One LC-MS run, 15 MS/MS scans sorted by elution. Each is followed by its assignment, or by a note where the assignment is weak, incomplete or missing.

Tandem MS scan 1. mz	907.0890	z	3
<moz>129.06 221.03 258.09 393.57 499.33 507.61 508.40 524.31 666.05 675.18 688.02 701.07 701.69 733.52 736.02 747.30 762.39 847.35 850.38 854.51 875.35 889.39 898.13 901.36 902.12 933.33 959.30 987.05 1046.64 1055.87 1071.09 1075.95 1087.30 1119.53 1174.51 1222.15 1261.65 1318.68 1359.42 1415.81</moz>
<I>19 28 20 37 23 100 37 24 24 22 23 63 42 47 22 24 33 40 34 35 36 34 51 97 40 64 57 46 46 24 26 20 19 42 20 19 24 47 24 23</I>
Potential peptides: {"GRRDGEDLDSQGDGSSQPDTISIASR": "high"}
Elemental formula: C106H175N37O47
Protein's organism: Mus musculus
What each peak is: y7 747.30, y9 959.30, y10 1087.30, y11 1174.51, y12 1261.65, y13 1318.68, b7^2 393.57, b9^2 507.61, b13^2 701.07, b19^2 987.05, b5-H2O 524.31, precursor-H2O^3 901.36

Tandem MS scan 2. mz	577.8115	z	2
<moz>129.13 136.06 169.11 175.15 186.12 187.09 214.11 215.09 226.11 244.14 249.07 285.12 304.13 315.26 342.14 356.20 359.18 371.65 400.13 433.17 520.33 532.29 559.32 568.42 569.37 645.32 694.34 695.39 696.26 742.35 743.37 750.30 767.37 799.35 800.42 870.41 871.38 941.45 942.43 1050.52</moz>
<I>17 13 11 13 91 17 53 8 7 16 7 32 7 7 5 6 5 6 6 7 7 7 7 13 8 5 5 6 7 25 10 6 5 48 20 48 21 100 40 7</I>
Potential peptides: {"NVAAGPLVEER": "very high"}
Elemental formula: C49H83N15O17
Protein's organism: Mus musculus
What each peak is: y1 175.15, y2 304.13, y3 433.17, y4 532.29, y5 645.32, y6 742.35, y6^2 371.65, y7 799.35, y7^2 400.13, y8 870.41, y9 941.45, b2 214.11, b3 285.12, b4 356.20, a2 186.12, a8 694.34, y6+i 743.37, y7+i 800.42, y8+i 871.38, y9+i 942.43

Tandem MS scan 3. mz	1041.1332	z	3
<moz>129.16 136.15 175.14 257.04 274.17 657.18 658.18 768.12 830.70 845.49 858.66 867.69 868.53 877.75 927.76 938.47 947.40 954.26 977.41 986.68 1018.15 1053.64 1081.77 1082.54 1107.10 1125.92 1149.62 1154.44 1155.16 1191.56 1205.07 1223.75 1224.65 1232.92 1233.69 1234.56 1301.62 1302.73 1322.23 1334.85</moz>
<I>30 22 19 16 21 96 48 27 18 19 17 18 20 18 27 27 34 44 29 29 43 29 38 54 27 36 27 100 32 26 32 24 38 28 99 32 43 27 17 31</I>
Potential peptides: {"[Gln->pyro-Glu]-QTGSDNAGTGSGAGAGSDITEGKGDAVETGSEVR": "high"}
Elemental formula: C122H197N39O57
Protein's organism: Mus musculus
What each peak is: y1 175.14, y2 274.17, y9 947.40, y15^2 768.12, y19^2 954.26, y21^2 1018.15, y22^2 1053.64, y23^2 1081.77, y24^2 1125.92, y25^2 1154.44, y27^2 1232.92, b7 657.18, y2-NH3 257.04, b7+i 658.18

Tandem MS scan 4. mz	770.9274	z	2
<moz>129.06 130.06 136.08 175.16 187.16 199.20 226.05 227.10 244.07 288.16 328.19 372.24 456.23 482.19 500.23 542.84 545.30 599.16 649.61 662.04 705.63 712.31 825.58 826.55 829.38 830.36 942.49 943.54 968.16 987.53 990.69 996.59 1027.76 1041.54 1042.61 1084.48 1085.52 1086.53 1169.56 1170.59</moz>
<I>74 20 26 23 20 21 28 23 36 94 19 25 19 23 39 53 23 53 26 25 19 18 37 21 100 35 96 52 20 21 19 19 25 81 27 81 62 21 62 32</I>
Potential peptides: {"QVTKPSAKQAEPTR": "high"}
Elemental formula: C65H113N21O22
Protein's organism: Mus musculus
What each peak is: y1 175.16, y7 829.38, y9 987.53, y10 1084.48, y10^2 542.84, b7 712.31, y7+i 830.36, y10+i 1085.52

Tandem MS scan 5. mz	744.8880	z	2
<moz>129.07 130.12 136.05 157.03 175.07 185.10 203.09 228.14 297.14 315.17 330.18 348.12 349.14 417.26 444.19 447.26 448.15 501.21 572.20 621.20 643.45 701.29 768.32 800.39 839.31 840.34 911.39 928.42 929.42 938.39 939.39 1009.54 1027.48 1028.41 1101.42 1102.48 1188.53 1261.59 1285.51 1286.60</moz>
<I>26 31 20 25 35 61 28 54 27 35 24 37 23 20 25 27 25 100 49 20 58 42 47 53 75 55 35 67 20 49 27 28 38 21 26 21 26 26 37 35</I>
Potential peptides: {"LNSFVQVEAPEQK": "very high"}
Elemental formula: C66H105N17O22
Protein's organism: Mus musculus
What each peak is: y4 501.21, y5 572.20, y6 701.29, y7 800.39, y8 928.42, y9 1027.48, y11 1261.59, b2 228.14, b3 315.17, y1-H2O 129.07, y9-H2O 1009.54, b3-H2O 297.14, b4-H2O 444.19, y8+i 929.42, y9+i 1028.41

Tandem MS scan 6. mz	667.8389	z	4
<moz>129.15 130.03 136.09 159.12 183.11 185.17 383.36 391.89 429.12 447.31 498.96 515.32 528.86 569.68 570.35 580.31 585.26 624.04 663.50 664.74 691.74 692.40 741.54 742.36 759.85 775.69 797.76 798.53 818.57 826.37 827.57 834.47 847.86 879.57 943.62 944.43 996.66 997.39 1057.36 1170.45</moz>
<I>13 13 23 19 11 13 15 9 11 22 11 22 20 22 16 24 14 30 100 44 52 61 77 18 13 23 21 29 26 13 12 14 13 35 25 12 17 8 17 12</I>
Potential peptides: {"QSETSIHQYLVDESAISRPPPSAR": "high"}
Elemental formula: C114H182N34O40
Protein's organism: Mus musculus
What each peak is: y13^2 691.74, y14^2 741.54, y15^2 797.76, y16^2 879.57, y17^2 943.62, y21^3 775.69, y22^3 818.57, b4-NH3 429.12, b5-H2O 515.32, b10-NH3 1170.45, precursor-H2O^4 663.50, imm. Y 136.09

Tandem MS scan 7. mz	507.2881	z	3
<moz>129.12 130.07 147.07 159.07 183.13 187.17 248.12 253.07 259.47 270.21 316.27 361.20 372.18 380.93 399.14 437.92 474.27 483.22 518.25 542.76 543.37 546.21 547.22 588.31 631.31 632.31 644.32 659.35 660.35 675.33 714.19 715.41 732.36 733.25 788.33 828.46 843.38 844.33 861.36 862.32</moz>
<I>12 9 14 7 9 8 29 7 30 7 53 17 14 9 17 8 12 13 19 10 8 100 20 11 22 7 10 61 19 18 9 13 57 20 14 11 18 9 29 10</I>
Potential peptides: {"LREFLEGSNLITK": "very high"}
Elemental formula: C68H114N18O21
Protein's organism: Mus musculus
What each peak is: y1 147.07, y2 248.12, y3 361.20, y4 474.27, y5 588.31, y6 675.33, y7 732.36, y8 861.36, b2 270.21, b3 399.14, b4 546.21, b5 659.35, b6 788.33, y1-H2O 129.12, y8-H2O 843.38, b2-NH3 253.07, a4 518.25, a5 631.31, b4+i 547.22, b5+i 660.35, y7+i 733.25, y8-H2O+i 844.33, y8+i 862.32

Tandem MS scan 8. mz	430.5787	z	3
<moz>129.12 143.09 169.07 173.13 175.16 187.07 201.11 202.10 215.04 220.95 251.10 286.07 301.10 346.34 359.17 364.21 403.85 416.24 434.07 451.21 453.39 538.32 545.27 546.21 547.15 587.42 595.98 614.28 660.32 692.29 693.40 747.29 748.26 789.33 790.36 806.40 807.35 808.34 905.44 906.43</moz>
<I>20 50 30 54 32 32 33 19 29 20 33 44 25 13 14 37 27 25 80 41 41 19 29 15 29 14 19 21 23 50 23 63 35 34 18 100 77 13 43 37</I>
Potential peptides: {"VDGLVNFEKLR": "very high"}
Elemental formula: C58H96N16O17
What each peak is: y1 175.16, y3 416.24, y4 545.27, y5 692.29, y6 806.40, y6^2 403.85, y7 905.44, y7^2 453.39, y9^2 538.32, y9^3 359.17, y10^2 595.98, b2 215.04, b7-H2O^2 364.21, a2 187.07, y5+i 693.40

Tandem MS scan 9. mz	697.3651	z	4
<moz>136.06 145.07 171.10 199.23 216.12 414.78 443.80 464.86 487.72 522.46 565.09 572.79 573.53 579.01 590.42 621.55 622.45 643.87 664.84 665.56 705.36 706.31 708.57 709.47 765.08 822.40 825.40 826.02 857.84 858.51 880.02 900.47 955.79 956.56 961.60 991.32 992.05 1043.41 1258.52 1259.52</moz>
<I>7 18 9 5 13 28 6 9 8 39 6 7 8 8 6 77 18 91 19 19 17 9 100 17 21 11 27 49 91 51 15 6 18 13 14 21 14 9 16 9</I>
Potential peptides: {"SGAPPVRSIYDDISSPGLGSTPLTSRR": "very high"}
Elemental formula: C119H196N36O41
Protein's organism: Mus musculus
What each peak is: y9^2 487.72, y12^2 621.55, y13^2 664.84, y13^3 443.80, y14^2 708.57, y17^2 880.02, y18^2 961.60, y24^3 857.84, b2 145.07, b3 216.12, b12 1258.52, y16^2 or b16^2 822.40, imm. Y 136.06, b12+i 1259.52

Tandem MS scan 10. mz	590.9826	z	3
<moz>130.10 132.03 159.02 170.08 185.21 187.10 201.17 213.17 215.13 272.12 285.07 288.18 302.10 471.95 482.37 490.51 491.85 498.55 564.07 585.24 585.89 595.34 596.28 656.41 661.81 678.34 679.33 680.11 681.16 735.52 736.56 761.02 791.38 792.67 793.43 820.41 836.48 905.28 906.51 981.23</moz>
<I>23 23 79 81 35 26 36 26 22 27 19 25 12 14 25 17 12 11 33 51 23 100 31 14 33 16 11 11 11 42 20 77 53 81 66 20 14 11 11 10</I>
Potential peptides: {"WDM[Oxidation]FLRDPVPRPLL": "very high"}
Elemental formula: C83H127N21O20S
Protein's organism: Mus musculus
What each peak is: y1 132.03, y5 595.34, y7 791.38, y8 906.51, y11^2 661.81, y12^2 735.52, y13^2 792.67, b2 302.10, b13^2 820.41, a5 681.16, b7^2 or y12^3 490.51, precursor-H2O^3 585.24, imm. W 159.02, y5+i 596.28

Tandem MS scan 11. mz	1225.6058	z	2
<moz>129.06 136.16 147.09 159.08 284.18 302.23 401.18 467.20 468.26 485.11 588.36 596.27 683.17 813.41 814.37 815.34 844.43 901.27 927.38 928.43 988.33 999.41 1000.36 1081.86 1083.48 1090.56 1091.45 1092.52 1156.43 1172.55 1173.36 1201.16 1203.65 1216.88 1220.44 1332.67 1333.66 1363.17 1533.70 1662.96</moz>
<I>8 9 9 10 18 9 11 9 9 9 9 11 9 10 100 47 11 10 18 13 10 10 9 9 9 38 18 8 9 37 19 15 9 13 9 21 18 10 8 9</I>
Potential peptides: {"QNSATESAESIEIYIPEAQTRL": "high"}
Elemental formula: C104H168N28O40
Protein's organism: Mus musculus
What each peak is: y5 588.36, y7 814.37, y8 927.38, y9 1090.56, y10 1203.65, y11 1332.67, b4 401.18, b5-NH3 485.11, b9-NH3 901.27, b10-NH3 988.33, a3 302.23, precursor-H2O^2 1216.88, imm. Y 136.16, y7+i 815.34, y8+i 928.43, y9+i 1091.45, y11+i 1333.66

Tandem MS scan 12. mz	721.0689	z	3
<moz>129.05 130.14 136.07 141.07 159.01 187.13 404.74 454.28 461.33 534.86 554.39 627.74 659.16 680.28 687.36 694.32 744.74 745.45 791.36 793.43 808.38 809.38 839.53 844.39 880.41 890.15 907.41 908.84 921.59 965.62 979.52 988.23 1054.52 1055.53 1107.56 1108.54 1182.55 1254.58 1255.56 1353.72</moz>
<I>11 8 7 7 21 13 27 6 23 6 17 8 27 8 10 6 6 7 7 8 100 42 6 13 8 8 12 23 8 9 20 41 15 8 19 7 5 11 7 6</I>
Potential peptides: {"GEPVLRDIVQFVPFRNFK": "high"}
Elemental formula: C102H157N27O25
Protein's organism: Mus musculus
What each peak is: y6 808.38, y6^2 404.74, y7 907.41, y7^2 454.28, y8 1054.52, y9 1182.55, y14^2 890.15, y16^2 988.23, y16^3 659.16, b2 187.13, b8 880.41, b9 979.52, b10 1107.56, b10^2 554.39, b11 1254.58, b11^2 627.74, b12 1353.72, y1-H2O 129.05, y5-NH3 694.32, y6-NH3 791.36, a2 159.01, y6+i 809.38, y8+i 1055.53, b10+i 1108.54, b11+i 1255.56

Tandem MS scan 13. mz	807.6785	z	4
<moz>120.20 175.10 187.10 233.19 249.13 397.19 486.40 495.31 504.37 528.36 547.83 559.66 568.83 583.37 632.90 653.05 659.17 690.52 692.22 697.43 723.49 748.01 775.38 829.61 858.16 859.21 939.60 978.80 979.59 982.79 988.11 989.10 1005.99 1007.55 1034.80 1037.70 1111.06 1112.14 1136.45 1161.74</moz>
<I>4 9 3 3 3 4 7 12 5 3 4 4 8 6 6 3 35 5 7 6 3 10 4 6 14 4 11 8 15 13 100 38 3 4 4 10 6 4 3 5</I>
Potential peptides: {"QESSLFTLTFVPYGYTEVASVPVARPGRR": "very high"}
Elemental formula: C147H227N39O43
Protein's organism: Mus musculus
What each peak is: y1 175.10, y11^2 583.37, y12^2 632.90, y13^2 697.43, y14^2 748.01, y15^2 829.61, y16^2 858.16, y17^2 939.60, y18^2 988.11, y18^3 659.17, y19^2 1037.70, y21^2 1161.74, b17^2 982.79, b5-NH3 528.36, b7-H2O 775.38, y9-H2O^2 or b9-H2O^2 495.31, imm. F 120.20

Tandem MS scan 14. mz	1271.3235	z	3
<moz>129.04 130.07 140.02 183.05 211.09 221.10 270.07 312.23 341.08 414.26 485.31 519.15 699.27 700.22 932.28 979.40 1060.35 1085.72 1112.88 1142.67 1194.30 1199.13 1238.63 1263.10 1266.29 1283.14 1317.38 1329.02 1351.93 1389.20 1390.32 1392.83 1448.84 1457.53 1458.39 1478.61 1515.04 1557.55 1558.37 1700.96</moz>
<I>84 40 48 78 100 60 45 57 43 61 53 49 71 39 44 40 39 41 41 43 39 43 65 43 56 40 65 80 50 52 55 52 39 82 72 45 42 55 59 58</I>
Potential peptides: {"ADKVADVSISEVTTLLGNVHSPVVEGYVGENISGEVK": "low"}
What each peak is: y5 519.15, y9 932.28, y11 1194.30, y21^2 1085.72, y28^2 1457.53, y30^2 1557.55, b4 414.26, b5 485.31, b7 699.27, y1-H2O 129.04, b7+i 700.22

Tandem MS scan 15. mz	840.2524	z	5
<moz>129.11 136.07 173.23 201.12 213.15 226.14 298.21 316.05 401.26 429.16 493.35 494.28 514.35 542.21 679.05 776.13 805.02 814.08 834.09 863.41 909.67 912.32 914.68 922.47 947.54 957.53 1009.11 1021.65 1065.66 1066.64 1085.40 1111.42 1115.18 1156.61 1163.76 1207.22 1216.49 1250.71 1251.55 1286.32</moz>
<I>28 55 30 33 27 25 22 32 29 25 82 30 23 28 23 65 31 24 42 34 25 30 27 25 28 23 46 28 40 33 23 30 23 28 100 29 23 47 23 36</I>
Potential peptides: {"VTDILPKVPLGSENYASSPVISIHFLQDSLIDLKDSSAK": "high"}
Elemental formula: C189H306N46O61
Protein's organism: Mus musculus
What each peak is: y8 863.41, y18^2 1009.11, y19^2 1065.66, y20^2 1115.18, y21^2 1163.76, y21^3 776.13, y22^2 1207.22, y23^2 1250.71, y23^3 834.09, y24^2 1286.32, y25^3 912.32, y31^3 1111.42, b2 201.12, b3 316.05, b4 429.16, b5 542.21, b15^2 814.08, y1-H2O 129.11, b3-H2O 298.21, a2 173.23, a4 401.26, a5 514.35, y22^3 or b15-H2O^2 805.02, imm. Y 136.07

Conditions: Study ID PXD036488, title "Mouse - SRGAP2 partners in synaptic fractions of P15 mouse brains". The sample analysed here came from Mus musculus. Digestion enzyme: trypsin. Mass spectrometer Orbitrap Fusion, fragmentation HCD. MS2 resolution: low (0.5 m/z tolerance).